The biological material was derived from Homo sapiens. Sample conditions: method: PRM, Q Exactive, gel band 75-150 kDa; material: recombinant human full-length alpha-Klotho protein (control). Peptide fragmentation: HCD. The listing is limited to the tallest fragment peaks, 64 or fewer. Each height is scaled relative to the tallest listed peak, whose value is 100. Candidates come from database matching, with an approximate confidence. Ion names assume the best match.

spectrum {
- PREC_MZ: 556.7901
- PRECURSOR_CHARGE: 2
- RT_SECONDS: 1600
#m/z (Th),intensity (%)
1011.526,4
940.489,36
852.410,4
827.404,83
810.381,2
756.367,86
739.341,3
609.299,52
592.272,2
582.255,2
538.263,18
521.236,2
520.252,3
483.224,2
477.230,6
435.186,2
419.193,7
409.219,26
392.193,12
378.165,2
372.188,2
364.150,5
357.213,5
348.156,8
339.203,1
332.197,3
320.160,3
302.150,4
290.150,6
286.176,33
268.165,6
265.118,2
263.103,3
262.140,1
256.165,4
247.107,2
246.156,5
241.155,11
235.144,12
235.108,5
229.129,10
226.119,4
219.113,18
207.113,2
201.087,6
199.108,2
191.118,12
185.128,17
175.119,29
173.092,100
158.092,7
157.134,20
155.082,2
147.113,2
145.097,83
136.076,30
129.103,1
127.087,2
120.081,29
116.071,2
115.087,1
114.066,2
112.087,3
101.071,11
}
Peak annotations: 175.119 -> y1; 246.156 -> y2; 409.219 -> y3; 538.263 -> y4; 609.299 -> y5; 756.367 -> y6; 827.404 -> y7; 940.489 -> y8; 1011.526 -> y9; 173.092 -> b2; 286.176 -> b3; 357.213 -> b4; 158.092 -> y1-NH3; 229.129 -> y2-NH3; 392.193 -> y3-NH3; 520.252 -> y4-H2O; 521.236 -> y4-NH3; 592.272 -> y5-NH3; 739.341 -> y6-NH3; 810.381 -> y7-NH3; 155.082 -> b2-H2O; 268.165 -> b3-H2O; 339.203 -> b4-H2O; 145.097 -> a2; 157.134 -> internal AL-CO; 185.128 -> internal AL; 191.118 -> internal AF-CO; 201.087 -> internal AE; 207.113 -> internal YA-CO; 219.113 -> internal AF; 235.108 -> internal YA; 256.165 -> internal ALA; 290.150 -> internal AFA; 332.197 -> internal LAF; 348.156 -> internal FAE; 364.150 -> internal AEY; 419.193 -> internal AFAE; 435.186 -> internal AEYA; 112.087 -> imm R-NH3; 120.081 -> imm F; 136.076 -> imm Y
Interpretation: TALAFAEYAR (99%)
PTMs: none
Elemental formula: C51H77N13O15
From protein: Klotho (KL, Q9UEF7)
Location: 662-671